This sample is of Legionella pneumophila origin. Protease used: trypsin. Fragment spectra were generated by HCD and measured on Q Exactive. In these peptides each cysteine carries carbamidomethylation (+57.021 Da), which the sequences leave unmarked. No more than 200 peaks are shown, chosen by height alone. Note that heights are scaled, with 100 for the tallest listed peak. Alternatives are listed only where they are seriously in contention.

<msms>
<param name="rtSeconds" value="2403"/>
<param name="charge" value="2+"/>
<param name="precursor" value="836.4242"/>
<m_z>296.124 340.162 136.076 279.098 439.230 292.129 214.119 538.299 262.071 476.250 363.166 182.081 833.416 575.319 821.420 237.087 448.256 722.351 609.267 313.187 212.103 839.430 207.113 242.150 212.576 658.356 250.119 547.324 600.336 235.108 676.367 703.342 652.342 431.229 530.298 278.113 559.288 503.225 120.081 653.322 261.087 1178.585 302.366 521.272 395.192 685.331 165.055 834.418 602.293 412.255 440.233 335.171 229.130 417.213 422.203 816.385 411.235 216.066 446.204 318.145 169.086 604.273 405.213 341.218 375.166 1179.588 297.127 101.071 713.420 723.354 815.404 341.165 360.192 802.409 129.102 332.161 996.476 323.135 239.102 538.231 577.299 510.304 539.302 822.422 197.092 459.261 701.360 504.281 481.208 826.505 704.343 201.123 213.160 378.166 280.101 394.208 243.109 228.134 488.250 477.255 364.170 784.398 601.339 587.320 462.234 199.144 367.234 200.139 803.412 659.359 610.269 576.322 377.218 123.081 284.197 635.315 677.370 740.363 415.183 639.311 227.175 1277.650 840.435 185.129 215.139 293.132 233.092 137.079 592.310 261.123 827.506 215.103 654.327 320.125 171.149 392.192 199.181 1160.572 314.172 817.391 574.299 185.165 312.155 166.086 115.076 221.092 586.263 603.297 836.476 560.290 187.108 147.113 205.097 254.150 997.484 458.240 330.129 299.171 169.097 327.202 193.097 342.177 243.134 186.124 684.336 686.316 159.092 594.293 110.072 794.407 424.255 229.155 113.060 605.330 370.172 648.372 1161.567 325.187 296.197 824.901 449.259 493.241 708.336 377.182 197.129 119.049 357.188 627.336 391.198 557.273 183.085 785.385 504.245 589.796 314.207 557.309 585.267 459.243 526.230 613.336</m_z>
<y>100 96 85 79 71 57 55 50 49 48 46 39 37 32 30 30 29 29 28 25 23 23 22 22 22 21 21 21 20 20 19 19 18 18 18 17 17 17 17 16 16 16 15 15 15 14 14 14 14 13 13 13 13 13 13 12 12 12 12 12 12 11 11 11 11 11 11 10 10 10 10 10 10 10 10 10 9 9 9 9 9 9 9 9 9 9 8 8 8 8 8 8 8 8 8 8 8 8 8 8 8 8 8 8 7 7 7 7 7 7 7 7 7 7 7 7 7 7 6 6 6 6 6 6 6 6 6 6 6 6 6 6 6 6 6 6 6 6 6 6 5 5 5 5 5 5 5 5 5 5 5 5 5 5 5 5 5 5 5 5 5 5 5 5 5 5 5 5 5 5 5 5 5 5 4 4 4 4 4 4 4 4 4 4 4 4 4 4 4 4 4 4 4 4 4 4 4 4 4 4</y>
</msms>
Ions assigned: y1 +Y (182.081), y2 +N (296.124), y3 +V (395.192), y7 (833.416), y8 +Y (996.476), b2 +AY (235.108), b3 +G (292.129), b4 +A (363.166), b5 +L (476.250), b6 +V (575.319), b7 +T (676.367), b8 +Y (839.430), b11 +PNQ (1178.585), b12 +V (1277.650), y2-H2O (278.113), y2-NH3 (279.098), y3-H2O (377.182), y3-NH3 (378.166), y7-NH3 (816.385), b5-H2O (458.240), b6-H2O (557.309), b7-H2O (658.356), b8-H2O (821.420), b11-H2O (1160.572), a2 (207.113), a4 (335.171), a5 (448.256), a6 (547.324), a7 (648.372), int(GAL) (242.150), int(ALV) (284.197), int(LVT-H2O) (296.197), int(VVN) (313.187), int(LVT) (314.207), int(QVV) (327.202), int(PNQ) (340.162), int(GALV) (341.218), int(NQV) (342.177), int(YPN) (375.166), int(YGAL) (405.213), int(PNQV) (439.230), int(YPNQ) (503.225), int(PNQVV) (538.299), int(PNQVVN) (652.342), imm Q (101.071), imm Y (136.076), imm Y iso1 (137.079), y1 iso1 (183.085), y2-NH3 iso1 (280.101), b3 iso1 (293.132), y2 iso1 (297.127), int(PNQ) iso1 (341.165), b4 iso1 (364.170), int(PNQV) iso1 (440.233), a5 iso1 (449.259), b5 iso1 (477.255), int(PNQVV) iso1 (539.302), b6 iso1 (576.322), b7-H2O iso1 (659.359), b7 iso1 (677.370), y7-NH3 iso1 (817.391), b8-H2O iso1 (822.422), y7 iso1 (834.418), b8 iso1 (840.435), y8 iso1 (997.484), b11-H2O iso1 (1161.567), b11 iso1 (1179.588)
Top hit: AYGALVTYPNQVVNY
Reliability: 99%
Competing matches: none found
Mods: none | Error: +2.0 ppm | Share of listed intensity explained: 53% | Protein: Putative copper efflux ATPase (copA2, Q8RNQ3) | Protein's organism: Legionella pneumophila | Precursor neutral mass: 1670.834 Da | Residues the ladder does not order: A1-Y2, P9-Q11